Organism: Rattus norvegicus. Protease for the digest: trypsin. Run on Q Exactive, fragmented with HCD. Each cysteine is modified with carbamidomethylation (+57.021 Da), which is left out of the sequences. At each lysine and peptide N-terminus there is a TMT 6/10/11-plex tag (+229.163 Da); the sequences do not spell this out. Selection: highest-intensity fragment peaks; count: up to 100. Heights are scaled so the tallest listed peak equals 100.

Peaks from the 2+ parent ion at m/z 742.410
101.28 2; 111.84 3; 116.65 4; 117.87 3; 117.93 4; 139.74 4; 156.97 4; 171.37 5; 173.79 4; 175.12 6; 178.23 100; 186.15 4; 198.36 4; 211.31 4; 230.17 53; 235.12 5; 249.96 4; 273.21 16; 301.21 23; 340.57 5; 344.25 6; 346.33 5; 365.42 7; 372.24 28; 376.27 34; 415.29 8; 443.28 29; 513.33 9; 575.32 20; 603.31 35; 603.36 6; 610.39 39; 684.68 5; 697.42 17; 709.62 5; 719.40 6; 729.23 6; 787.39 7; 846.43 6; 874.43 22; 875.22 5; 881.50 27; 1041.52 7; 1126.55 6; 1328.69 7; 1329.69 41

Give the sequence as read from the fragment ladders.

Converting the precursor at m/z 742.410 (2+) to neutral mass gives 1482.805 Da.

Here is the y series, read from the C-terminus and starting from water plus a proton (19.018):
y1 376.27: +357.25 = K(+229.16)
y2 513.33: +137.06 = H
y3 610.39: +97.06 = P
y4 697.42: +87.03 = S
y6 881.50: +184.08 = tentatively P + S, order unknown
The gap from the last y ion to the whole peptide (MH+) is 602.31, which corresponds to an unread stretch

For the b series, read from the N-terminus and start from a proton (1.007):
b1 301.21: +300.20 = A with the terminal +229.16
b2 372.24: +71.03 = A
b3 443.28: +71.04 = A
b4 603.31: +160.03 = C(+57.02)
b6 787.39: +184.08 = tentatively P + S, order unknown
b7 874.43: +87.04 = S
The last b ion falls 591.37 short of MH+ minus water, which corresponds to an unread stretch

Combined: AAAC[184.08]SPHK. These steps give only the mass of each gap.

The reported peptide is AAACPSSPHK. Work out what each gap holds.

184.08 = PS (calculated 184.085)
Its calculated mass is 1482.802 Da, and the precursor gives 1482.805.

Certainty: almost certain, 99%
Fragment annotation: 230.17 = whole tag; 235.12 = int(PH); 273.21 = a1; 301.21 = b1; 344.25 = a2; 372.24 = b2; 376.27 = y1; 415.29 = a3; 443.28 = b3; 513.33 = y2; 575.32 = a4; 603.31 = b4; 610.39 = y3; 697.42 = y4; 787.39 = b6; 846.43 = a7; 874.43 = b7; 881.50 = y6